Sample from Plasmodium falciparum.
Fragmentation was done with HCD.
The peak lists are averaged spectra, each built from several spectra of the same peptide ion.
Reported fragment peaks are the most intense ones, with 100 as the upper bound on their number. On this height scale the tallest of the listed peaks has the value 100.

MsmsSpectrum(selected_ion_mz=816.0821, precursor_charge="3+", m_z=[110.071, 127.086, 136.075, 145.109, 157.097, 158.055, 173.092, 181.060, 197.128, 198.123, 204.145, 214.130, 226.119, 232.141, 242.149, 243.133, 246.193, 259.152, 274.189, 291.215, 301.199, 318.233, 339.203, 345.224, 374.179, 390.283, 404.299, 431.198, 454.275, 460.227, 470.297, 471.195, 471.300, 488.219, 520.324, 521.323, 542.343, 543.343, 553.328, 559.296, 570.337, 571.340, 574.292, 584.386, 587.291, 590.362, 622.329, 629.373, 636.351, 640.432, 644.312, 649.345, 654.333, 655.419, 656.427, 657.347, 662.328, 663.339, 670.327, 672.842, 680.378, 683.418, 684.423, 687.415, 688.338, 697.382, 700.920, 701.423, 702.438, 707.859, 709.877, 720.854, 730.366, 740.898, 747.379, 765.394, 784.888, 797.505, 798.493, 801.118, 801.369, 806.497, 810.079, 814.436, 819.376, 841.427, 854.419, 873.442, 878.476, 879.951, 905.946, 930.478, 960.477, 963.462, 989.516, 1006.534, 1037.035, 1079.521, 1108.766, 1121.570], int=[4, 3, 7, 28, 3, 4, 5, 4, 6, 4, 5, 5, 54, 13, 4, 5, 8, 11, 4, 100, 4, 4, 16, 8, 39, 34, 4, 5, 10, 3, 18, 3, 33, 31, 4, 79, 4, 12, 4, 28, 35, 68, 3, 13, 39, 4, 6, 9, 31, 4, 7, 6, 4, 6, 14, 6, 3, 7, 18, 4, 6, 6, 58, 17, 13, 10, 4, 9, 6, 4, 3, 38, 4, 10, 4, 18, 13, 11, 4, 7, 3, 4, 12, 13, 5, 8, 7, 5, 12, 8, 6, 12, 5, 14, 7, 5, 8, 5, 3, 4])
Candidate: (itraq4)-NDGGVTMFSK(itraq4)DQLEDMVK(itraq4)
How sure: 0.99
Chemical formula: C96[13C]9H172N25[15N]3O34S2; Share of listed intensity explained: 55%; Backbone bonds with an ion: 17 of 17
Ions assigned:
| m/z | ion |
|---|---|
| 145.109 | intact tag |
| 157.097 | internal GV |
| 242.149 | internal QL |
| 243.133 | internal LE |
| 259.152 | b_1 |
| 274.189 | y_1-NH3 |
| 291.215 | y_1 |
| 374.179 | b_2 |
| 390.283 | y_2 |
| 431.198 | b_3 |
| 460.227 | a_4 |
| 471.195 | b_4-NH3 |
| 488.219 | b_4 |
| 521.323 | y_3 |
| 559.296 | a_5 |
| 587.291 | b_5 |
| 622.329 | internal FSK(itraq4)D |
| 629.373 | internal K(itraq4)DQL |
| 636.351 | y_4 |
| 654.333 | b_10-H2O²⁺ |
| 663.339 | b_10²⁺ |
| 670.327 | b_6-H2O |
| 688.338 | b_6 |
| 697.382 | y_9²⁺ |
| 720.854 | b_11²⁺ |
| 740.898 | y_10²⁺ |
| 747.379 | y_5-H2O |
| 765.394 | y_5 |
| 784.888 | b_12²⁺ |
| 801.369 | b_7-H2O |
| 810.079 | p-H2O³⁺ |
| 814.436 | y_11²⁺ |
| 819.376 | b_7 |
| 841.427 | b_13²⁺ |
| 878.476 | y_6 |
| 879.951 | y_12²⁺ |
| 905.946 | b_14²⁺ |
| 930.478 | y_13²⁺ |
| 963.462 | b_15²⁺ |
| 989.516 | y_7-NH3 |
| 1006.534 | y_7 |
| 1037.035 | y_16²⁺ |
| 1121.570 | y_8 |